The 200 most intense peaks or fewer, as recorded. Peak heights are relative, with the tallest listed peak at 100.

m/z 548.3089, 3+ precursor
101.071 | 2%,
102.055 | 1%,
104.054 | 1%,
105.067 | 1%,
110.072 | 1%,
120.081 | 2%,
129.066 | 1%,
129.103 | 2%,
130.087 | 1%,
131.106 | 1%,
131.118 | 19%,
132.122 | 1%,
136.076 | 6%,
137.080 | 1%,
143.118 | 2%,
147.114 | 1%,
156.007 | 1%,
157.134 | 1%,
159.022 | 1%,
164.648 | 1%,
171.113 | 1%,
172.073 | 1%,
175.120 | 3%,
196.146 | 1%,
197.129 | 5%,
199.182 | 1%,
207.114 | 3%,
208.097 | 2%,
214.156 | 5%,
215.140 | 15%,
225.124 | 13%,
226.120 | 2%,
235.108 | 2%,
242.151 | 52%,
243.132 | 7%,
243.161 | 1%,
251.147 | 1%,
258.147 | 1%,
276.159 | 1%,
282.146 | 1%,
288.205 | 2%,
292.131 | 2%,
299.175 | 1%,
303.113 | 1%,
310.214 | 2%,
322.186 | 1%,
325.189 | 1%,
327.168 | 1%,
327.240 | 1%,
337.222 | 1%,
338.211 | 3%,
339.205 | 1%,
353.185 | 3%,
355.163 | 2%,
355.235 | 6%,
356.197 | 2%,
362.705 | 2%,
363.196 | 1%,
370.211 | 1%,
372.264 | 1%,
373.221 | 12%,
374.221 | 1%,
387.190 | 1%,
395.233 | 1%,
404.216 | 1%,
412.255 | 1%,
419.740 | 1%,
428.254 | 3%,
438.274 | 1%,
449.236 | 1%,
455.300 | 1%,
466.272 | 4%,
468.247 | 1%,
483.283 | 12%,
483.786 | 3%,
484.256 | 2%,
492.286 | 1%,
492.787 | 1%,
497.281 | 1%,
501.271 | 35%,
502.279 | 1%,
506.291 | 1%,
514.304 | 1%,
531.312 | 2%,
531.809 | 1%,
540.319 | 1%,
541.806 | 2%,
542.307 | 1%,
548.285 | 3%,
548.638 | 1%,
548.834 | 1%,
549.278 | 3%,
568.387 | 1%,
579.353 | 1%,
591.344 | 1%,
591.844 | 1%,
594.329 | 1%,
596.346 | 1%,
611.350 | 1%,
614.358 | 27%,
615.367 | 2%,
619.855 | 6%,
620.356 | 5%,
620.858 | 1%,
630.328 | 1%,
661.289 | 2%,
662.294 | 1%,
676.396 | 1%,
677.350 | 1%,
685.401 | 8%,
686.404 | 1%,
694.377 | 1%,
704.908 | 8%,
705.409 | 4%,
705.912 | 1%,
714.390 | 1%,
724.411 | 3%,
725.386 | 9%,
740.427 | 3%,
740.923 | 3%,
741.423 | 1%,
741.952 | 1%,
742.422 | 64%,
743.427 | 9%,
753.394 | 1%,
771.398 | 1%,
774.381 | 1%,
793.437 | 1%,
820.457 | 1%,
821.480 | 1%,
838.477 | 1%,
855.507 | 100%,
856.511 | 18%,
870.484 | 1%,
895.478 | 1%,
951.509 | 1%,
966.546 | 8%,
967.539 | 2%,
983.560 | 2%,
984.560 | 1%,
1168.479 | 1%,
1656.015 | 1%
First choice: YAGLGVAVGNARPEIR
How sure: 0.90
Mods: none
Formula: C72H119N23O21
Precursor error: +5.9 ppm
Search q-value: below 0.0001
Order taken from the database: V8-R12, P13-E14
What each peak is:
175.12 → y1
288.21 → y2
514.30 → y4
506.29 → y9^2
541.81 → y10^2
591.34 → y11^2
619.86 → y12^2
676.40 → y13^2
704.91 → y14^2
740.43 → y15^2
235.11 → b2
292.13 → b3
724.41 → y6-NH3
895.48 → y8-NH3
207.11 → a2
102.06 → imm. E
136.08 → imm. Y
137.08 → imm. Y+i
542.31 → y10^2+i
591.84 → y11^2+i
620.36 → y12^2+i
620.86 → y12^2+2i
705.41 → y14^2+i
705.91 → y14^2+2i
740.92 → y15^2+i
741.42 → y15^2+2i

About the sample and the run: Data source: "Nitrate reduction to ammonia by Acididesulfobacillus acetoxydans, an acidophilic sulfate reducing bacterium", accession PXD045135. The sample was obtained from Acididesulfobacillus acetoxydans. Proteins were digested with trypsin. Instrument: Orbitrap Exploris 480 (fragmentation by HCD).